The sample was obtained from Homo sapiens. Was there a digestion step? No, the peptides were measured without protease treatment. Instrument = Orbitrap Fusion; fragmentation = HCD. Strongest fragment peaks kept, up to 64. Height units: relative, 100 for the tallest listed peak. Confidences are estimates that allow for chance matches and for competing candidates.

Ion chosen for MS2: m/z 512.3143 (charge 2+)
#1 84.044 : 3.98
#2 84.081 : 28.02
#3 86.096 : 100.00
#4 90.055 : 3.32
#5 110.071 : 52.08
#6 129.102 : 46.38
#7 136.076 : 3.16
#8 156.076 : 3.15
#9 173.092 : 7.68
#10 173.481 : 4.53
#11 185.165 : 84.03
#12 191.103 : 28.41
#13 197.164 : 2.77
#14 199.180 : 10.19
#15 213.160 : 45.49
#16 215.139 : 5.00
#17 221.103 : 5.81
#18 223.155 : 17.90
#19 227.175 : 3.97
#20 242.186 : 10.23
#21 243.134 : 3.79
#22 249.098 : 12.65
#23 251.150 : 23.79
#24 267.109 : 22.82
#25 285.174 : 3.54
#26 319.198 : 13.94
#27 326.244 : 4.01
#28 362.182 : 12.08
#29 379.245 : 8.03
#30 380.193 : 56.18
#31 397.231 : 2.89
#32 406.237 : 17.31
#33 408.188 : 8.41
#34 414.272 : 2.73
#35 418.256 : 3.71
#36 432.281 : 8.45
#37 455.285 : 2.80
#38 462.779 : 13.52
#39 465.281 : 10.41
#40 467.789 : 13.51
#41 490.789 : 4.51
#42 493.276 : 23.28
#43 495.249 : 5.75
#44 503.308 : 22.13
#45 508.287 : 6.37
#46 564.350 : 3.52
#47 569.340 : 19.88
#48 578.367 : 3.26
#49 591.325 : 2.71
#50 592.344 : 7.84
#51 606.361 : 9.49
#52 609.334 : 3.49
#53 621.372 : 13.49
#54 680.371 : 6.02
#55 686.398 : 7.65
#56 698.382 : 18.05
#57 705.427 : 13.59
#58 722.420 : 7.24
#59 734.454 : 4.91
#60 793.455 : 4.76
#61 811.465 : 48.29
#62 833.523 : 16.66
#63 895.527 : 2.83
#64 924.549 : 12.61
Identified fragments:
90.055: y1 +A
191.103: y2 +T
319.198: y3 +K
432.281: y4 +L
569.340: y5 +H
285.174: y5 2+
698.382: y6 +E
811.465: y7 +L
406.237: y7 2+
924.549: y8 +L
462.779: y8 2+
213.160: b2 +VL
326.244: b3 +L
455.285: b4 +E
592.344: b5 +H
705.427: b6 +L
833.523: b7 +K
467.789: b8 2+ +T
173.092: y2-H2O
414.272: y4-H2O
680.371: y6-H2O
793.455: y7-H2O
397.231: y7-H2O 2+
185.165: a2
564.350: a5
503.308: precursor-H2O 2+
199.180: int. LL-CO
215.139: int. LE-CO
223.155: int. HL-CO
227.175: int. LL
242.186: int. LK
243.134: int. LE
249.098: int. EH-H2O
251.150: int. HL
267.109: int. EH
362.182: int. LEH-H2O
379.245: int. HLK
380.193: int. LEH
493.276: int. LLEH
508.287: int. EHLK
84.044: imm. E-H2O
84.081: imm. K-NH3
86.096: imm. L/I
110.071: imm. H
ID: VLLEHLKTA
Conf.: confident, 99%
Alternative assignments: none in contention
Modified residues: none
Chemical formula: C47H82N12O13
Monoisotopic mass: 1022.6124 Da
Share of listed intensity explained: 84%
Bond coverage: 8 of 8
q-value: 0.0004
Protein match: Polynucleotide 5'-hydroxyl-kinase NOL9 (NOL9, Q5SY16)
Species: Homo sapiens
Neutral mass: 1022.614 Da
Stretches of unproven order: none